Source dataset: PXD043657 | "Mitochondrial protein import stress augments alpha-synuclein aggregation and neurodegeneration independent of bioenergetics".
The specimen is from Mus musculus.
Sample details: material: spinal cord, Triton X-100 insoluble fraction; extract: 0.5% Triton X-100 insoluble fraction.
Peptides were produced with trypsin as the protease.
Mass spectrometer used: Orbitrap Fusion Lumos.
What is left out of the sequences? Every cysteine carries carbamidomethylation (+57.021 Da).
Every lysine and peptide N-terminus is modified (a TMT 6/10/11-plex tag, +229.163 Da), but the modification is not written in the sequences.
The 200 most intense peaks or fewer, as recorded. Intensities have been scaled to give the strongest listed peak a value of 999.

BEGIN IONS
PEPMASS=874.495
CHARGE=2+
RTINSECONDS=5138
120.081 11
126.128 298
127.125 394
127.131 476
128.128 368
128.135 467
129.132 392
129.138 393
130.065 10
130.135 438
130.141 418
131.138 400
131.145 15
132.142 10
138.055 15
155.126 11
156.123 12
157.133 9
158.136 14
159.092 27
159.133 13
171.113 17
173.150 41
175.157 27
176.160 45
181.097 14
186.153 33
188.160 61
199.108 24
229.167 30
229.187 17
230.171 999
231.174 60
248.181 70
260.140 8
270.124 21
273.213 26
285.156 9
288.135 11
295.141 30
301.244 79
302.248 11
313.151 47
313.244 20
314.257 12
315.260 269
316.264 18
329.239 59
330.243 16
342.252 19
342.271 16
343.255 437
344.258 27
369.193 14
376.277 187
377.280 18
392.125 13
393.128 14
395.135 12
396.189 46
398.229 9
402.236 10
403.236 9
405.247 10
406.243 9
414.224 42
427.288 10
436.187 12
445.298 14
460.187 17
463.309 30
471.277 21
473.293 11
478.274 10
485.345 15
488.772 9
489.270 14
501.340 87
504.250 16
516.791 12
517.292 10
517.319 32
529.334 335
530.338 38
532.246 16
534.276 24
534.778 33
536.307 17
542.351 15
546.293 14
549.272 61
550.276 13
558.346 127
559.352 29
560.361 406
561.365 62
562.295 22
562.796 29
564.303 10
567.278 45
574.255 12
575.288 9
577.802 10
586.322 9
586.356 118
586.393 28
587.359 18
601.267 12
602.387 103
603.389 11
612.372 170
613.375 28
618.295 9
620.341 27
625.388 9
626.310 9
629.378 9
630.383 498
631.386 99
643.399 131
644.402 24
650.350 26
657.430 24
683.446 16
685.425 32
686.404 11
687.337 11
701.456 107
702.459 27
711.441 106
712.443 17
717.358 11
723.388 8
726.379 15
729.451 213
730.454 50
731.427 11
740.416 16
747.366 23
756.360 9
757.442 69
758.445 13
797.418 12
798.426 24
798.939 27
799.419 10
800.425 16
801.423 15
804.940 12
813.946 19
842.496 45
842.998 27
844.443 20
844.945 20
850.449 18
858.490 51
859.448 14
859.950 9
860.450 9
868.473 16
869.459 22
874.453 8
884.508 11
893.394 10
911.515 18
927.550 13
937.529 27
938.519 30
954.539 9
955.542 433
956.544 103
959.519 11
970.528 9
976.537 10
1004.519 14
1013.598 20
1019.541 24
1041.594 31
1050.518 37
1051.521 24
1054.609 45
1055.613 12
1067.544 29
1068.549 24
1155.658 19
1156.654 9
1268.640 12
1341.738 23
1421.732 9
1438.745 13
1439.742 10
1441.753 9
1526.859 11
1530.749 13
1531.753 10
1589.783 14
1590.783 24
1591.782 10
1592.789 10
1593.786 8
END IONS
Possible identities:
1. LWTVPTNM(+15.99)PSK [0.99]
PTMs: oxidation on M8; Calculated mass: 1746.9744 Da; Protein: Oligodendrocyte-myelin glycoprotein (Omg, Q63912); Residues: 158-168; Stretches of unproven order: P5-T6
Peak labels:
126.128,tag reporter
127.125,tag reporter
127.131,tag reporter
128.128,tag reporter
128.135,tag reporter
129.132,tag reporter
129.138,tag reporter
130.135,tag reporter
130.141,tag reporter
131.138,tag reporter
131.145,tag reporter
132.142,tag reporter M+1
159.092,imm W
171.113,internal PT-CO
181.097,internal PT-H2O
199.108,internal PT
230.171,whole tag
231.174,whole tag M+1
260.140,internal WT-CO
270.124,internal WT-H2O
288.135,internal WT
295.141,internal PTN-H2O
313.151,internal PTN
315.260,a1
316.264,a1 M+1
343.255,b1
344.258,b1 M+1
376.277,y1
377.280,y1 M+1
445.298,y2-H2O
460.187,internal PTNM(+15.99)
463.309,y2
501.340,a2
529.334,b2
530.338,b2 M+1
542.351,y3-H2O
560.361,y3
561.365,y3 M+1
602.387,a3
603.389,a3 M+1
612.372,b3-H2O
613.375,b3-H2O M+1
630.383,b3
631.386,b3 M+1
643.399,y4-CH4SO
644.402,y4-CH4SO M+1
701.456,a4
702.459,a4 M+1
711.441,b4-H2O
712.443,b4-H2O M+1
729.451,b4
730.454,b4 M+1
757.442,y5-CH4SO
758.445,y5-CH4SO M+1
842.496,precursor-CH4SO++
842.998,precursor-CH4SO++ M+1
858.490,y6-CH4SO
927.550,b6
955.542,y7-CH4SO
956.544,y7-CH4SO M+1
1013.598,a7
1019.541,y7
1041.594,b7
1054.609,y8-CH4SO
1055.613,y8-CH4SO M+1
1155.658,y9-CH4SO
1156.654,y9-CH4SO M+1
1341.738,y10-CH4SO